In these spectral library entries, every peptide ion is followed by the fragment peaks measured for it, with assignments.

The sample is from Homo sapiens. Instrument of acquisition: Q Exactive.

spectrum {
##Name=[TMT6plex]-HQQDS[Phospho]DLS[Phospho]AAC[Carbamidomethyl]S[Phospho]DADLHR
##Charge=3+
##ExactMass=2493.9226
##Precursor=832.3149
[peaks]
1246.601: 69,
1026.444: 113 [y9-H3PO4],
955.405: 155 [y8-H3PO4],
935.430: 115,
922.423: 193 [b6-H3PO4],
864.397: 428,
795.375: 224 [y7-H3PO4],
743.484: 69,
738.373: 161 [b4],
726.354: 135 [y6],
623.346: 260 [b3],
611.328: 398 [y5],
601.757: 69 [b8-H3PO4++],
588.284: 192,
574.289: 386,
565.284: 116,
552.768: 427,
543.762: 134,
540.290: 197 [y4],
514.249: 110,
495.288: 317 [b2],
473.329: 230,
461.715: 377 [b6-H3PO4++],
453.203: 92,
432.702: 72,
425.262: 645 [y3],
416.271: 70,
376.276: 345,
372.245: 146,
369.691: 75 [b4++],
367.229: 583 [b1],
339.234: 120 [a1],
317.202: 71,
312.178: 354 [y2],
303.223: 75,
301.244: 121,
300.083: 84,
289.207: 88,
274.092: 204,
273.212: 118,
251.150: 72 [internal-LH],
248.181: 270,
247.197: 111,
230.170: 1000 [tag ion],
226.155: 85,
212.103: 87,
204.087: 270,
197.129: 76,
186.076: 230,
176.160: 118,
175.157: 78,
175.119: 781 [y1],
173.150: 131,
169.134: 159,
168.066: 142,
167.034: 75,
158.093: 75 [y1-NH3],
144.066: 196,
138.055: 430,
133.043: 112 [C(cam) immonium],
121.029: 77,
115.087: 71,
110.072: 271 [H immonium],
101.071: 79 [Q immonium]
}
Probability correct: 99%